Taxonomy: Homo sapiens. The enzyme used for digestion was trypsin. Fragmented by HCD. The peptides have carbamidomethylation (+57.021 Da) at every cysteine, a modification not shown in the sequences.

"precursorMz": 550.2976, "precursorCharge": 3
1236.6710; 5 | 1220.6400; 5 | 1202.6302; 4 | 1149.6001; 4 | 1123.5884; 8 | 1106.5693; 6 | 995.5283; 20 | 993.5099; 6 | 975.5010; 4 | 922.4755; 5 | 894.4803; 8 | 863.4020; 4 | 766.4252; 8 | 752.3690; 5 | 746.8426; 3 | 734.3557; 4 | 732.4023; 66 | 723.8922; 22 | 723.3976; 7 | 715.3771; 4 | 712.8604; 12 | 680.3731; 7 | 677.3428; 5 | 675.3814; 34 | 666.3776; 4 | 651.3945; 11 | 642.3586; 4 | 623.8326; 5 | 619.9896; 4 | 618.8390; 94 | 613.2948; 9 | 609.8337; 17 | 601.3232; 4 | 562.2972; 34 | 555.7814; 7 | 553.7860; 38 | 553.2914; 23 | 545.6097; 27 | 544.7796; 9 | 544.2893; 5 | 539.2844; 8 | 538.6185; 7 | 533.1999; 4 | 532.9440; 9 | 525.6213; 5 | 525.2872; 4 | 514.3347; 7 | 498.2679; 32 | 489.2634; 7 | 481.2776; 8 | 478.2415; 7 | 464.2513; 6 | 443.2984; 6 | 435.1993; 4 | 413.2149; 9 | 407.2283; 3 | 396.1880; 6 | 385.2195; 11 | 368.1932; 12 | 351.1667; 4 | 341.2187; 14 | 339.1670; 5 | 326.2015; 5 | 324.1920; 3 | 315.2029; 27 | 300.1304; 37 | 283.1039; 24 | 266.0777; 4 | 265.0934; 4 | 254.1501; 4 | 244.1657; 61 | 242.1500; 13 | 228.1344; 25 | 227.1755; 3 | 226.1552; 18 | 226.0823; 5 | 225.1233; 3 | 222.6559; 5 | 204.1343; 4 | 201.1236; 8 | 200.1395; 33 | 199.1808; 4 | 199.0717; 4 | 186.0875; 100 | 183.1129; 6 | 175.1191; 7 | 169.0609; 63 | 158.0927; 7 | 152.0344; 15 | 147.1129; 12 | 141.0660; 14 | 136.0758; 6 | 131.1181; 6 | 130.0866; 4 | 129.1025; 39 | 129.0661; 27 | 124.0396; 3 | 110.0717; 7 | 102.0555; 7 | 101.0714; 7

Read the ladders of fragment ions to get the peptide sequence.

A neutral mass of 1647.871 Da follows from the precursor at m/z 550.2976 with charge 3+.

y ladder, starting at 19.018 for water plus a proton, read from the C-terminus:
y1 147.1129: +128.0951 = K
y2 244.1657: +97.0528 = P
y3 315.2029: +71.0372 = A
y4 443.2984: +128.0955 = K
y5 514.3347: +71.0363 = A
y6 651.3945: +137.0598 = H
y7 766.4252: +115.0307 = D
y8 894.4803: +128.0551 = Q
y9 995.5283: +101.0480 = T
y10 1123.5884: +128.0601 = Q
y11 1236.6710: +113.0826 = L/I
What remains between the final y ion and the whole peptide (MH+)? 412.21 = a gap, not read here

b series, read from the N-terminus, starting from a proton (1.007):
b2 186.0875: +185.0802 = a gap that fits A + N, or G + Q (order open)
b3 300.1304: +114.0429 = N
b4 413.2149: +113.0845 = L/I

Together the steps give <gap 185.0802>NLLQTQDHAKAPK, with each open stretch written as its mass. Mass does not tell L from I, so L stands for either.

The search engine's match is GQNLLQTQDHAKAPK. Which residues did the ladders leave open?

The gap of 185.0802 is GQ, calculated 185.080.
Total: 1647.869 Da calculated, 1647.871 Da from the precursor.

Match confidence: confident
Explained peaks:
imm Q	101.07
imm H	110.07
y1-18	129.10
y1-17	130.09
y1	147.11
a2	158.09
b2-17	169.06
b2	186.09
internal-LL-28	199.18
internal-AK	200.14
y2-18	226.16
internal-LL	227.18
internal-NL	228.13
internal-LQ	242.15
y2	244.17
b3-17	283.10
b3	300.13
y3	315.20
y6(2+)	326.20
internal-NLL	341.22
a4	385.22
b4-17	396.19
b4	413.21
y4	443.30
y9-18(2+)	489.26
y9(2+)	498.27
y5	514.33
prec-18(3+)	544.29
y10-18(2+)	553.29
y10-17(2+)	553.79
y10(2+)	562.30
y11-18(2+)	609.83
y11(2+)	618.84
y6	651.39
y12-18(2+)	666.38
y12(2+)	675.38
y13-18(2+)	723.40
y13-17(2+)	723.89
y13(2+)	732.40
y7	766.43
y8	894.48
y9	995.53
y10-17	1106.57
y10	1123.59
y11	1236.67